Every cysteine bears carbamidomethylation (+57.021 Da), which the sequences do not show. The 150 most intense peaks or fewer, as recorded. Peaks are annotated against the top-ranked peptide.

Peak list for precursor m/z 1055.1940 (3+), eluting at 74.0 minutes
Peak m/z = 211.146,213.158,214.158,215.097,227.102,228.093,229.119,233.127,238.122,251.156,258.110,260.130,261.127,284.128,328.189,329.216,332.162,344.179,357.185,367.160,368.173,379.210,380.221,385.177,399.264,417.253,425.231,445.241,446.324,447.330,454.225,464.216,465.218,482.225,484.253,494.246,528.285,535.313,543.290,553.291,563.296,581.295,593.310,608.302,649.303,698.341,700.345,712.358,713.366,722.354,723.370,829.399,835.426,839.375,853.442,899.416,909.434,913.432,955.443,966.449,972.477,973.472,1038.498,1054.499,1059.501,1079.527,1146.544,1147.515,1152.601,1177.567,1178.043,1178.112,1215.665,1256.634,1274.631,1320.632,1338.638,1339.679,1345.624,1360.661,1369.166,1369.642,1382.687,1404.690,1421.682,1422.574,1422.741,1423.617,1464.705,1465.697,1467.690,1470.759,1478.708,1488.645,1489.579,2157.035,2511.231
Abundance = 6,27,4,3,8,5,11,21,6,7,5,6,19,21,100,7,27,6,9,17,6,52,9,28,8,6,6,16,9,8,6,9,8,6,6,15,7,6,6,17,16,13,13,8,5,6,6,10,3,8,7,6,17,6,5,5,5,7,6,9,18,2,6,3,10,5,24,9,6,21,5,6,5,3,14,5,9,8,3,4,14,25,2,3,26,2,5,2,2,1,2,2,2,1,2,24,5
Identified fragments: y3 = 379.210; y5 = 593.310; y6 = 722.354; y7 = 835.426; y8 = 972.477; y9 = 1059.501; y10 = 1146.544; y11 = 1274.631; y12 = 1421.682; y15++ = 913.432; y18 = 2157.035; y22 = 2511.231; y23++ = 1320.632; y24++ = 1369.166; b2 = 213.158; b3 = 328.189; y8-NH3 = 955.443; y24-NH3++ = 1360.661; y26-NH3++ = 1467.690; int. PYA = 332.162; int. PYAL = 445.241; int. PEGTP = 482.225; int. PEGTPV = 581.295; y8 M+1 = 973.472
Likeliest peptide: VLDVPEGTPVPYALYQFQSSHLEVDGFR, 99%
Modifications: none
Monoisotopic mass: 3162.5662 Da
Precursor error: -1.9 ppm
Backbone bonds with an ion: 16 of 27
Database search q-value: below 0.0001
Organism: Oncorhynchus mykiss
Neutral mass: 3162.560 Da
Order not shown by the fragments: V1-L2, G7-V10, P11-A13, L14-Q16, V24-D25, G26-R28

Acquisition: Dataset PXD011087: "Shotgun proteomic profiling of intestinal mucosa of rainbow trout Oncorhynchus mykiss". The sample material stems from Oncorhynchus mykiss. Experimental condition: material: posterior intestinal mucosa; treatment: Yersinia ruckeri biotype 2 (A7959-11) bath exposure; time: 3 days post exposure; extract: FASP tryptic digest. Proteolytic enzyme: trypsin. The mass spectrometer was TripleTOF 5600.